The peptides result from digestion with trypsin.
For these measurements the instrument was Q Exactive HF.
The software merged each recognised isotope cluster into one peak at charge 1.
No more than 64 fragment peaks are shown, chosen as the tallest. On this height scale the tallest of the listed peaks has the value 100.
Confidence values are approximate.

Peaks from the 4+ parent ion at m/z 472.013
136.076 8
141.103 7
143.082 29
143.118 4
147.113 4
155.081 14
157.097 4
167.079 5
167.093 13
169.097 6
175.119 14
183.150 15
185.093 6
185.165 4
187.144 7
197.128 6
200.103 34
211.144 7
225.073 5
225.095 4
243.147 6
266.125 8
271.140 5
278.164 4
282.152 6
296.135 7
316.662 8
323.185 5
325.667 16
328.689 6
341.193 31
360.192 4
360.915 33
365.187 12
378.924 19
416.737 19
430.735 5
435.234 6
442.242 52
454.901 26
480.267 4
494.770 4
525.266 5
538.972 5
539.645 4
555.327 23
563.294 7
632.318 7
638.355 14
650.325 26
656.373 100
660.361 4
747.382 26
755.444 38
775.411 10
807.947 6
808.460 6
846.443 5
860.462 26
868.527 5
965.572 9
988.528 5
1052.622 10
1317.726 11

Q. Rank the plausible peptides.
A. {"AAGAPSIHQSPLVTITH(cam)K": 0.90}

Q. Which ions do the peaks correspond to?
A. 141.103 = int AP-CO | 143.082 = b2 | 147.113 = y1 | 157.097 = int PS-CO | 169.097 = int AP | 183.150 = int PL-CO | 185.093 = int PS | 200.103 = b3 | 211.144 = int PL | 243.147 = a4 | 266.125 = int HQ | 271.140 = b4 | 278.164 = y4++ | 296.135 = int TH(cam) | 323.185 = y2-H2O | 328.689 = y5++ | 341.193 = y2 | 435.234 = int PSIH | 442.242 = y3 | 538.972 = y14+++ | 555.327 = y4 | 563.294 = int PSIHQ | 638.355 = y5-H2O | 650.325 = int PSIHQS | 656.373 = y5 | 755.444 = y6 | 807.947 = y14++ | 868.527 = y7 | 965.572 = y8 | 1052.622 = y9 | 1317.726 = y11

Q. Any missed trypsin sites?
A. No site was missed.